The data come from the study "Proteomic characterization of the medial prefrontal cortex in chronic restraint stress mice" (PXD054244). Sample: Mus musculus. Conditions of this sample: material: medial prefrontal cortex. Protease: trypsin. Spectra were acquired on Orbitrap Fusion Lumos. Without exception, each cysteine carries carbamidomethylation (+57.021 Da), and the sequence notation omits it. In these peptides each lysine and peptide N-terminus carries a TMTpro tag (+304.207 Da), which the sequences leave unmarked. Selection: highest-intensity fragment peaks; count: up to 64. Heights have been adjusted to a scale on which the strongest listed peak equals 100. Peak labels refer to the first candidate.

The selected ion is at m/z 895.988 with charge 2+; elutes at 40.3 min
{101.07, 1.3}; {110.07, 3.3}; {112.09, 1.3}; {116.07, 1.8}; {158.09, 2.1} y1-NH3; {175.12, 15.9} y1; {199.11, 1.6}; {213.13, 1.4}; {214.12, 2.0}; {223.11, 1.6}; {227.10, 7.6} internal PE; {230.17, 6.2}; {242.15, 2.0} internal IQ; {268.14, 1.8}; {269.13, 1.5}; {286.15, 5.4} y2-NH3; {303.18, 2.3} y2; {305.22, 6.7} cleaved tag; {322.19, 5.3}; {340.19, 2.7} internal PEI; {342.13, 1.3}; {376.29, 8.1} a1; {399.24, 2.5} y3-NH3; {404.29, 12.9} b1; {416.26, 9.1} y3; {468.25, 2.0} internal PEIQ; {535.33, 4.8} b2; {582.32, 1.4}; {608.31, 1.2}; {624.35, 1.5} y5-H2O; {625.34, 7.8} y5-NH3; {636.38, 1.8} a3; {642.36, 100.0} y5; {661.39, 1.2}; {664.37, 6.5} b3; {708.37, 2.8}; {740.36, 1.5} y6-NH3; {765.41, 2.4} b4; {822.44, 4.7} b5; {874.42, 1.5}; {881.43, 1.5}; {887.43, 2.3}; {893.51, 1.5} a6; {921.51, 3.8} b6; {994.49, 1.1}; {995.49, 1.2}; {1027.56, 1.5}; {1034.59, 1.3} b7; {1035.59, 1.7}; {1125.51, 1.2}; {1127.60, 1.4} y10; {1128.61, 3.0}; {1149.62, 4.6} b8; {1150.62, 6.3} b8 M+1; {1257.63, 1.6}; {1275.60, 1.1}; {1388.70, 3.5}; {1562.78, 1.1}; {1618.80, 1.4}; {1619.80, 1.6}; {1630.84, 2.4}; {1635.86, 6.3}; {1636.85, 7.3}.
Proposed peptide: VMETGVIDPEIQR
Probability: 0.99
Lower-ranked matches: -
Chemical formula: C71[13C]7H132N18[15N]2O25S
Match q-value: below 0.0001
Protein match: Contactin-associated protein 1 (Cntnap1, O54991)
Protein's organism: Mus musculus
Observed mass: 1789.961 Da
Order not fixed by the main ion series: P9-E10